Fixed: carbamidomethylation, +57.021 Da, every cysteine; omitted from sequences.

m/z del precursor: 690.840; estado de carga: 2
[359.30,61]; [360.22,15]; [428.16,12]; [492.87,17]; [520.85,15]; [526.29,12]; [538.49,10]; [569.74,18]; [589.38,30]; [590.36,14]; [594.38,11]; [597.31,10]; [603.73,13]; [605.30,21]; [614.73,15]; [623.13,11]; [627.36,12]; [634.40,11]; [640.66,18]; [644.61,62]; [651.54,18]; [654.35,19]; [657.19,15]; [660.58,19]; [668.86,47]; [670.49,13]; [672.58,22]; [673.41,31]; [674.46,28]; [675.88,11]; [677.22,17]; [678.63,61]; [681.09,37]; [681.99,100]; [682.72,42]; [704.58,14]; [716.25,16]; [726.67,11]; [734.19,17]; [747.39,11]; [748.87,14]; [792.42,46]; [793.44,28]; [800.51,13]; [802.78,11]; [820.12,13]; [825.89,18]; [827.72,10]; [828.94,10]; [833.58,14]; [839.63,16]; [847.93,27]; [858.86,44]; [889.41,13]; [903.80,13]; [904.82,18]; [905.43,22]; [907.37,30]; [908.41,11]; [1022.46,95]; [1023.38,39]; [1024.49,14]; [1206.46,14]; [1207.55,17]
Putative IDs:
1. LGFRDGTCDALR	0.99
Molecular formula: C57H93N19O19S | Intensity explained: 36% | Protein match: Rhodopsin kinase GRK1 (Grk1, Q63651) | Protein positions: 439-450 | Organism: Rattus norvegicus | Order not shown by the fragments: L1-D5, G6-T7, C8-D9, A10-R12
Fragment assignments: prec-H2O++ = 681.99 | b9 = 1022.46 | y3 = 359.30 | y7 = 792.42 | prec-NH3++ = 682.72 | b9 isotope = 1023.38 | b5 = 589.38 | y8 or b8 = 907.37 | y7 isotope = 793.44 | y3 isotope = 360.22 | b5 isotope = 590.36 | b8-H2O or y8-H2O = 889.41 | y5 or y11++ = 634.40 | b7 = 747.39

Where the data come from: The sample originates from Rattus norvegicus. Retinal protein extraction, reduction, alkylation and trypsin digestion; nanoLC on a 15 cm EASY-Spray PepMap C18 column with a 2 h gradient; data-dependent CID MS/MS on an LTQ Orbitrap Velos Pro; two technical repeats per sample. Peptides were produced with trypsin as the protease. The mass spectrometer used for acquisition was LTQ Orbitrap Velos. Fragment masses are of low resolution, good to about 0.5 m/z.